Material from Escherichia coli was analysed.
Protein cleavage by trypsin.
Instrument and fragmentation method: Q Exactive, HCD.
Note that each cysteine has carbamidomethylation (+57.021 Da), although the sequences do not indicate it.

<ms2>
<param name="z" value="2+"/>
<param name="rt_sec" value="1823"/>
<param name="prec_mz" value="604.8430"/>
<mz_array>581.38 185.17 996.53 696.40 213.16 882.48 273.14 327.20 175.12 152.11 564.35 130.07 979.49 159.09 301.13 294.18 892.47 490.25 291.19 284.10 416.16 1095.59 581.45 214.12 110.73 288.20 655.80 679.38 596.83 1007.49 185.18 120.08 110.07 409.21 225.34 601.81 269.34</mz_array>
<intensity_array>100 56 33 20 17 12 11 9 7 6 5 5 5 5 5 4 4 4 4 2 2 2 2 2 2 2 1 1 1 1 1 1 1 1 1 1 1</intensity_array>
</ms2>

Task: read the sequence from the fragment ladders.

Converting the precursor at m/z 604.8430 (2+) to neutral mass gives 1207.671 Da.

The y series goes from the C-terminus, and its starting value is water plus a proton (19.018):
y1 175.12: +156.10 = R
y2 288.20: +113.08 = L/I
y4 581.38: +293.18 = a gap that could be H + R
y5 696.40: +115.02 = D
y6 882.48: +186.08 = W
y7 996.53: +114.05 = N
y8 1095.59: +99.06 = V
Taking the last y ion from MH+ leaves 113.09 = L/I

Series: b; read from: N-terminus; start: a proton (1.007):
b2 213.16: +212.15 = a gap that could be L/I + V
b3 327.20: +114.04 = N

From these steps alone: LVNWD<293.18>LR. I and L are not distinguished.

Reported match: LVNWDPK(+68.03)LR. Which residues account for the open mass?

PK(+68.03) weighs 293.174, for the gap of 293.18.
The peptide's calculated mass is 1207.671 Da.

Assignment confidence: high
What each peak is: 159.09 [imm(W)], 175.12 [y1], 185.17 [a2], 213.16 [b2], 214.12 [internal VN], 273.14 [internal NW-CO], 288.20 [y2], 291.19 [y4 2+], 294.18 [internal PK(+68.03)], 301.13 [internal NW], 327.20 [b3], 409.21 [internal DPK(+68.03)], 416.16 [internal NWD], 490.25 [y7-NH3 2+], 564.35 [y4-NH3], 581.38 [y4], 679.38 [y5-NH3], 696.40 [y5], 882.48 [y6], 996.53 [y7], 1095.59 [y8]